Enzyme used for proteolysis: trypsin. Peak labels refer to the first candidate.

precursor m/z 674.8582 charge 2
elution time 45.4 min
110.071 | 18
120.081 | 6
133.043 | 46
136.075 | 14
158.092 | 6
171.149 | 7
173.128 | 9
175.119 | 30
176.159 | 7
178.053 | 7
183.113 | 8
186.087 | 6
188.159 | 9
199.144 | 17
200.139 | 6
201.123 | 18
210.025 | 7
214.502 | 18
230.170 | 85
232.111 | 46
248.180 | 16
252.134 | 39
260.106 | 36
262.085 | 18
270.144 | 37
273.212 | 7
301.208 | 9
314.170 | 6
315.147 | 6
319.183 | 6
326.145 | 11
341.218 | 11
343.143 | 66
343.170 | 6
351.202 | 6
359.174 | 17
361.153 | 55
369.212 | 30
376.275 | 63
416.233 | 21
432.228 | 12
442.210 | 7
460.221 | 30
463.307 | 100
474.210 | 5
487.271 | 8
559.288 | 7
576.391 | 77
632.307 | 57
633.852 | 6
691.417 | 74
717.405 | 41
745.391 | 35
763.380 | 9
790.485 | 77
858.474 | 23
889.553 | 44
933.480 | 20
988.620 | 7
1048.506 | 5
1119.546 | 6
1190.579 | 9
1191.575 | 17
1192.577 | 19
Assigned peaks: 158.092 = y1-NH3, 175.119 = y1, 230.170 = cleaved tag, 273.212 = a1, 301.208 = b1, 343.170 = y3-NH3, 416.233 = b2, 474.210 = y4-NH3, 632.307 = b4, 717.405 = y6, 745.391 = b5, 858.474 = b6, 933.480 = y8, 1048.506 = y9
Peptide candidates:
  [+229.1629]-ADTDILMGQR, 99%
PTMs: a TMT 6/10/11-plex tag on the N-terminus
Error: -0.1 ppm
Backbone bonds with an ion: 6 of 9
Order not fixed by the main ion series: T3-D4, M7-Q9